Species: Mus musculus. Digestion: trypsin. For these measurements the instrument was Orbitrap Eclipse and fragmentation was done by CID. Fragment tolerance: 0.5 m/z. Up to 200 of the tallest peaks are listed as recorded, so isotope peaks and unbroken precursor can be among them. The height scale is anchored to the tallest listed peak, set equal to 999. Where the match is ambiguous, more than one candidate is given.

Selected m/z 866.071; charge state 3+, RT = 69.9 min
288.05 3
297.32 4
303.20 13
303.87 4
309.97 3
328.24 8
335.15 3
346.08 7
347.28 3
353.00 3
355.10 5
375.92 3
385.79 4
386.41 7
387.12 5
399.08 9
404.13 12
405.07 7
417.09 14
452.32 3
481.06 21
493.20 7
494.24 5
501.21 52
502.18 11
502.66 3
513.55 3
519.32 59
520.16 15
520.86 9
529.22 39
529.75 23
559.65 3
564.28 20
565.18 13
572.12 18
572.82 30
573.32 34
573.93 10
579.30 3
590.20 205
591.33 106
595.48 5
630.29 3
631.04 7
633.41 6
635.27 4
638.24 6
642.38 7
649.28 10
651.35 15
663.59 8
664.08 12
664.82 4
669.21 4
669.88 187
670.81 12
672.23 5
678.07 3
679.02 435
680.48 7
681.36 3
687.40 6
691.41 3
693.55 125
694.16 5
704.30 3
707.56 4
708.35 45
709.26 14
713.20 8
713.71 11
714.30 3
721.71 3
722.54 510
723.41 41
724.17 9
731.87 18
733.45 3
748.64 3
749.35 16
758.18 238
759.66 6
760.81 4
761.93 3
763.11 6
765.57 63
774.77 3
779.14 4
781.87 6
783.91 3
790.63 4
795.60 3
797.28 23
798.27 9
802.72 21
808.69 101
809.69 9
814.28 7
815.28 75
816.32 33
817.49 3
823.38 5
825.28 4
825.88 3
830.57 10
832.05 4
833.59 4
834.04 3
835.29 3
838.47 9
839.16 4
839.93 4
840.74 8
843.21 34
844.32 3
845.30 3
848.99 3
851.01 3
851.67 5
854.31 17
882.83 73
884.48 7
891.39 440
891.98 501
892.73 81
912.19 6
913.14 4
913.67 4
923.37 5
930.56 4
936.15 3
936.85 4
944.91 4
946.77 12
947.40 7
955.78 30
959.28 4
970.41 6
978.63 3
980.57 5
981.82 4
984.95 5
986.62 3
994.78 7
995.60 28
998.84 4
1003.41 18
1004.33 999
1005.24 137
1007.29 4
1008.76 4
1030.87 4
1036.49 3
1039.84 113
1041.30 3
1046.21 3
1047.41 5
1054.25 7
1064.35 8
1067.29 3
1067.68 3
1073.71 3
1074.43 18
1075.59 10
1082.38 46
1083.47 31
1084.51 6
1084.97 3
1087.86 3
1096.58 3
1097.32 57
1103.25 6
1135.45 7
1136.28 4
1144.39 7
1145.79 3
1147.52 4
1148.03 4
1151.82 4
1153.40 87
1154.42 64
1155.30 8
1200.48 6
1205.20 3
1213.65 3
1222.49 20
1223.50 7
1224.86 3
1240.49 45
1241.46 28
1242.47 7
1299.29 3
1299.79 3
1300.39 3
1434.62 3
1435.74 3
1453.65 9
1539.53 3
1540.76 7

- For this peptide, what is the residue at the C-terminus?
  Lysine, i.e. K.

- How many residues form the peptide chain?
  21 residues.

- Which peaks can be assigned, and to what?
  1004.33 [y16++], 722.54 [y10++], 891.39 [y14++], 679.02 [y9++], 758.18 [y11++], 590.20 [b5], 693.55 [y17+++], 1039.84 [y17++], 591.33 [b5 isotope], 808.69 [y20+++], 1153.40 [b11], 815.28 [b7], 1154.42 [b11 isotope], 765.57 [y19+++], 519.32 [b4], 1097.32 [y18++], 501.21 [b4-H2O], 1082.38 [b10], 708.35 [y3], 1240.49 [b12], 529.22 [y6++], 843.21 [y13++], 816.32 [b7 isotope], 1083.47 [b10 isotope], 572.82 [y7++], 797.28 [b7-H2O], 1222.49 [b12-H2O], 520.16 [b4 isotope], 709.26 [y3 isotope], 502.18 [b4-H2O isotope], 798.27 [b7-H2O isotope], 1223.50 [b12-H2O isotope]

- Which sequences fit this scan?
  (ac)-METDAPQPGLASPDSPHDPC(cam)K(tmtpro)
Confidence: 99%
Could also be: nothing close